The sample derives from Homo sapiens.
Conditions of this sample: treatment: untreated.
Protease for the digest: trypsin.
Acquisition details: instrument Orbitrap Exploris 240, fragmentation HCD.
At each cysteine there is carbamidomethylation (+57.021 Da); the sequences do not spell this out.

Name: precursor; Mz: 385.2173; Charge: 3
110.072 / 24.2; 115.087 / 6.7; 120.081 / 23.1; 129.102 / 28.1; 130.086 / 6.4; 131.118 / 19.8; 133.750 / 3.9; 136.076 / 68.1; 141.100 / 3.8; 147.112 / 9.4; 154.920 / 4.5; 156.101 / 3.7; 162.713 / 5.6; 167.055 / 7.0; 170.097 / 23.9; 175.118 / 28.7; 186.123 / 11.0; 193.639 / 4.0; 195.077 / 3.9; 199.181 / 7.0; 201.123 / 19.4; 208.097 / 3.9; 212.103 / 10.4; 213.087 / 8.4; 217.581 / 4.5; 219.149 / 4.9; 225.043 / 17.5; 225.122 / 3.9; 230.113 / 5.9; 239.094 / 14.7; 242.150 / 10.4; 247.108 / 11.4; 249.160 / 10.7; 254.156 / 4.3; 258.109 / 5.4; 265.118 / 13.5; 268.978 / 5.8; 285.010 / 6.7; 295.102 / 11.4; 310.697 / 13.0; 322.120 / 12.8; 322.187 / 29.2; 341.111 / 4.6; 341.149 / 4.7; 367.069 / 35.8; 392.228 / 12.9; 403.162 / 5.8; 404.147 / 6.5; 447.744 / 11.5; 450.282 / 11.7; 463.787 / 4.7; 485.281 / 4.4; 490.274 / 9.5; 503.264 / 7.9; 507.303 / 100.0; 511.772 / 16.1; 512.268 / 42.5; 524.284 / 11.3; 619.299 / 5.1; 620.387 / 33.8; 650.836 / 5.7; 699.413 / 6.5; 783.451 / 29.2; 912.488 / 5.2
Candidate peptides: {"LQEYLGKFR": "99%"}
Modified residues: none
Monoisotopic mass: 1152.6291 Da
Precursor error: +0.8 ppm
Backbone bonds with an ion: 7 of 8
Protein's organism: Homo sapiens
Precursor neutral mass: 1152.630 Da
Annotation: 120.081 (imm F); 136.076 (imm Y); 175.118 (y1); 186.123 (int GK); 225.122 (b2-NH3); 230.113 (int QE-CO); 242.150 (b2); 254.156 (y4(2+)); 258.109 (int QE); 310.697 (y5(2+)); 322.187 (y2); 392.228 (y6(2+)); 447.744 (y7-H2O(2+)); 450.282 (y3); 507.303 (y4); 511.772 (y8-H2O(2+)); 512.268 (y8-NH3(2+)); 620.387 (y5); 783.451 (y6); 912.488 (y7)